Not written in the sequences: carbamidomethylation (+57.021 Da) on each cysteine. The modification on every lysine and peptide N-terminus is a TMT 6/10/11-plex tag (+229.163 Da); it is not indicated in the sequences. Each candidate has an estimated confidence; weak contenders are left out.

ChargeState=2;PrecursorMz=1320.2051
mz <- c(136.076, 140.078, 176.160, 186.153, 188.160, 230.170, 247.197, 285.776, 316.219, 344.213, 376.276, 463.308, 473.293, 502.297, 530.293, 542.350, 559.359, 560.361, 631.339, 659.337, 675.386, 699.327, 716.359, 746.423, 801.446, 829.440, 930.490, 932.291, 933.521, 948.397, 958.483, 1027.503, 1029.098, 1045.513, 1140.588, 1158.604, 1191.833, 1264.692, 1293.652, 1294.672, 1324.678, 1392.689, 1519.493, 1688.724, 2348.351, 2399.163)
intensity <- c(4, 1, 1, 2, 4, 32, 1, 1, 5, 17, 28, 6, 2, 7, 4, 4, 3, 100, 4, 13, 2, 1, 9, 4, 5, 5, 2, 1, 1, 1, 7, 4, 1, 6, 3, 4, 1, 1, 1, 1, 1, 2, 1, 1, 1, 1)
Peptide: NWEGLESLYATLTSVADPSK
How sure: very strong
Other contenders: none close
Modifications: only the fixed ones
Molecular formula: C113[13C]8H189N25[15N]2O38
Bonds covered: 14 of 19
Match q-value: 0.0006
Organism: Mus musculus
Measured neutral mass: 2638.396 Da
Annotated peaks: imm Y 136.076, cleaved tag 230.170, a1 316.219, b1 344.213, y1 376.276, y2 463.308, a2 502.297, b2 530.293, y3-H2O 542.350, y3 560.361, a3 631.339, b3 659.337, y4 675.386, b4-NH3 699.327, b4 716.359, y5 746.423, a5 801.446, b5 829.440, a6 930.490, b6 958.483, b7-H2O 1027.503, b7 1045.513, b8-H2O 1140.588, b8 1158.604, b10 1392.689

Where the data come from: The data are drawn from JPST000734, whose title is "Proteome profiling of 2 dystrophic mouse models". The sample under study is from Mus musculus. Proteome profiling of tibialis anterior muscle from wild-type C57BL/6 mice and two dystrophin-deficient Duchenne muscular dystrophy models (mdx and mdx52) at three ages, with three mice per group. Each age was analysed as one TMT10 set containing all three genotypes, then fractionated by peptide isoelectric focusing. Recorded for this sample: strain: C57BL/6 background; material: tibialis anterior muscle; health: mixed: healthy and Duchenne muscular dystrophy models; multiplexed genotypes: wild type, mdx, mdx52 (3 mice each); fraction: IEF fraction 23. The digestion used trypsin. Acquisition: HCD on Q Exactive.